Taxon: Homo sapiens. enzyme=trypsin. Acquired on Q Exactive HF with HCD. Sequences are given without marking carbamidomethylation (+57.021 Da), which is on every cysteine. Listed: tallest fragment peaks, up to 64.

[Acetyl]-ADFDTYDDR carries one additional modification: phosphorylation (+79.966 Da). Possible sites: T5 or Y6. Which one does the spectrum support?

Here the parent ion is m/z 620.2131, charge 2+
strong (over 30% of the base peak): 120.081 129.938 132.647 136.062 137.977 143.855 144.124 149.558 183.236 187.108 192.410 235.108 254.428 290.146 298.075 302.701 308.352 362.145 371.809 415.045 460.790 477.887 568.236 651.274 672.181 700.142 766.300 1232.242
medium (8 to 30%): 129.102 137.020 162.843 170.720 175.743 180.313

T5 carries the modification: [Acetyl]-ADFDT[Phospho]YDDR. y4 at 568.236 and b5 at 672.181 will fit T5 but will not fit Y6.

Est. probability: 99%
Peaks accounted for: 290.146 = y2 | 568.236 = y4 | 672.181 = b5 | 651.274 = y5-H3PO4 | 766.300 = y6-H3PO4 | 120.081 = imm(F)